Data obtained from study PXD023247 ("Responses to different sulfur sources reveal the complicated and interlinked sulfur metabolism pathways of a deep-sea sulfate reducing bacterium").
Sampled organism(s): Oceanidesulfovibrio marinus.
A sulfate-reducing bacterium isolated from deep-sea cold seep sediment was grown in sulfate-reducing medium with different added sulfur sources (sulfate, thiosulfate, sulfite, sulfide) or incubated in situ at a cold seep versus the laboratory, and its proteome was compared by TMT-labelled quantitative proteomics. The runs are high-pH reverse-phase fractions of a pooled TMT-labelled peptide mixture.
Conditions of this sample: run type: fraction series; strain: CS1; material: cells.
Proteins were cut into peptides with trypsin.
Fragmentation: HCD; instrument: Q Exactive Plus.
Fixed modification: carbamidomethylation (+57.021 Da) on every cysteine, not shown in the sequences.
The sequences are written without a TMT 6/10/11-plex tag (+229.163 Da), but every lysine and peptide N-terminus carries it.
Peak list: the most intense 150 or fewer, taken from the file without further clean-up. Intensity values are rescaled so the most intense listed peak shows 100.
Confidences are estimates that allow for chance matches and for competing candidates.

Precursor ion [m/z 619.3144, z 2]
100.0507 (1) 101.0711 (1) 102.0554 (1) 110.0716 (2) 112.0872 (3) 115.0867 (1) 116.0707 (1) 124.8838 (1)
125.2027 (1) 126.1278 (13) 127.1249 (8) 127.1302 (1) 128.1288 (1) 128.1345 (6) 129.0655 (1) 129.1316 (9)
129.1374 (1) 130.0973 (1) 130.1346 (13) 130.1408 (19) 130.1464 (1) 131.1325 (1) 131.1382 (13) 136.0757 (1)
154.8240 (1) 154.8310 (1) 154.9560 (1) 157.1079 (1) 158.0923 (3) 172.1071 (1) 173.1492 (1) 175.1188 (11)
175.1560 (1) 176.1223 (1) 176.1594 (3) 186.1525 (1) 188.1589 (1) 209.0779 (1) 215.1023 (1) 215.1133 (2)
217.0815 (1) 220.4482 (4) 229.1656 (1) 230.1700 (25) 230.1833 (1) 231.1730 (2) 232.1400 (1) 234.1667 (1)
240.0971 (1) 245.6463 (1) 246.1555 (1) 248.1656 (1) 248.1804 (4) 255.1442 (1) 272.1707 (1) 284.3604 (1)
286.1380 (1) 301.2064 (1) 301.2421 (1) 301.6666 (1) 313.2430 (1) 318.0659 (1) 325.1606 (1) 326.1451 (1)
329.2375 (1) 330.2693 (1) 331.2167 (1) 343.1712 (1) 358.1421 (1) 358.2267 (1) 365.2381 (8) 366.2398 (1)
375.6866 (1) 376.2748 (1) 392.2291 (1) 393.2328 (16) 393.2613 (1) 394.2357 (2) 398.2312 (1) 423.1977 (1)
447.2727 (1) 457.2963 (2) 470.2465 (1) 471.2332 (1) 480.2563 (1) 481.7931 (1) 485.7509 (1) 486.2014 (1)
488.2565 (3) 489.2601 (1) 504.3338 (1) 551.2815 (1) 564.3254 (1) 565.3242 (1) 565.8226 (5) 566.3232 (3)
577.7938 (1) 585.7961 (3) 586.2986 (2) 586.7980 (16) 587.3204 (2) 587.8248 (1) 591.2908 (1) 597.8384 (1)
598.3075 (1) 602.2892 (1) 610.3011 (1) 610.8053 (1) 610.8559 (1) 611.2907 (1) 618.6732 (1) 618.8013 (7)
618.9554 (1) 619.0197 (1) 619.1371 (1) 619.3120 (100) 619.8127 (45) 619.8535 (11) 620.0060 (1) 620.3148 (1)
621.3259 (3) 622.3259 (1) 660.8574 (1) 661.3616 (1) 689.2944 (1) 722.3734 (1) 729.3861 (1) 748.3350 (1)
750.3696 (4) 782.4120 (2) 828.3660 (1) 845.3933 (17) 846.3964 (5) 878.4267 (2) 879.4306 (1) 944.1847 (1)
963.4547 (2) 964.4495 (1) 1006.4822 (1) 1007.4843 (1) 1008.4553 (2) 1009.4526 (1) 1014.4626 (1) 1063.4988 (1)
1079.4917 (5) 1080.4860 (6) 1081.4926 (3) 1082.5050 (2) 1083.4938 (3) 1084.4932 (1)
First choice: YPMEQQGR
P(correct): 0.99
PTMs: only the fixed ones; Formula: C50[13C]4H85N14[15N]O16S; Calculated monoisotopic mass: 1236.6124 Da; Precursor mass error: +1.5 ppm; Share of listed intensity explained: 71%; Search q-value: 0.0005; Stretches of unproven order: none
Assigned peaks: 619.3120: p^2 | 619.8127: p^2 13C | 230.1700: whole tag | 130.1408: reporter | 845.3933: y7 | 393.2328: b1 | 126.1278: reporter | 131.1382: reporter | 130.1346: reporter | 175.1188: y1 | 129.1316: reporter | 127.1249: reporter | 365.2381: a1 | 128.1345: reporter | 846.3964: y7 13C | 750.3696: b4 | 158.0923: y1-NH3 | 488.2565: y4 | 112.0872: imm R-NH3 | 621.3259: b3 | 878.4267: b5 | 215.1133: y2-NH3 | 231.1730: whole tag 13C | 394.2357: b1 13C | 366.2398: a1 13C | 129.1374: reporter | 610.8053: p-NH3^2 | 101.0711: imm Q | 610.3011: p-H2O^2 | 423.1977: y7^2 | 748.3350: y6 | 1006.4822: b6 | 232.1400: y2 | 489.2601: y4 13C | 1063.4988: b7 | 879.4306: b5 13C | 722.3734: a4 | 620.3148: p^2 13C2 | 1007.4843: b6 13C | 828.3660: y7-NH3 | 127.1302: reporter | 136.0757: imm Y | 343.1712: y3-NH3 | 128.1288: reporter | 176.1223: y1 13C | 157.1079: y1-H2O | 622.3259: b3 13C | 486.2014: int PMEQ | 131.1325: reporter | 102.0554: imm E | 471.2332: y4-NH3 | 470.2465: y4-H2O | 358.1421: int PME | 130.1464: reporter